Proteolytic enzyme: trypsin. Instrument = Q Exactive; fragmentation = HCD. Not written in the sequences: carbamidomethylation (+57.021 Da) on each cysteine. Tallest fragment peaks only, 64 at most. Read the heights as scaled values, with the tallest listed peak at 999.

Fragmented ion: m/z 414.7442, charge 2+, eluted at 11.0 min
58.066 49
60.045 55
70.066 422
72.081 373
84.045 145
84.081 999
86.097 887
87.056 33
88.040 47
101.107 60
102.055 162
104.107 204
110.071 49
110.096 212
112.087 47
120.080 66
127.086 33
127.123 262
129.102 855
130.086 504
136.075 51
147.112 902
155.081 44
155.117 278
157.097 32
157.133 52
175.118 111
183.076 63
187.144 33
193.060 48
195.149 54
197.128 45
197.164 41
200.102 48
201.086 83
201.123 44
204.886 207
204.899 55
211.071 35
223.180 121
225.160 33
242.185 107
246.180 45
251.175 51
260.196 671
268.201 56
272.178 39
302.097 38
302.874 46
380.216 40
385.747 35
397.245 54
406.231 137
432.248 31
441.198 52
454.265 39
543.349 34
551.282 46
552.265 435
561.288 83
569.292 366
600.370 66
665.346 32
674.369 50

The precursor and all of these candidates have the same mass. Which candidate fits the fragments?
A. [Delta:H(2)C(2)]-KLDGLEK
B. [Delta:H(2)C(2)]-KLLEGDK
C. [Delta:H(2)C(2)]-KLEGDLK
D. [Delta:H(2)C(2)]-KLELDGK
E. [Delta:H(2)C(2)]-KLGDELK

Result: C, [Delta:H(2)C(2)]-KLEGDLK. Matched b and y ions: 5 for A, 5 for B, 10 for C, 7 for D and 7 for E.

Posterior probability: 0.90
Annotated peaks: 84.081 -> immonium K-NH3; 147.112 -> y1; 86.097 -> immonium L/I; 129.102 -> y1-H2O; 260.196 -> y2; 130.086 -> y1-NH3; 552.265 -> b5-NH3; 569.292 -> b5; 155.117 -> b1; 127.123 -> a1; 102.055 -> immonium E; 84.045 -> immonium E-H2O; 406.231 -> precursor-NH3^2; 242.185 -> y2-H2O; 561.288 -> y5; 101.107 -> immonium K; 268.201 -> b2; 397.245 -> b3; 251.175 -> b2-NH3; 674.369 -> y6; 88.040 -> immonium D; 551.282 -> b5-H2O; 380.216 -> b3-NH3; 454.265 -> b4; 302.097 -> internal EGD; 665.346 -> b6-NH3; 432.248 -> y4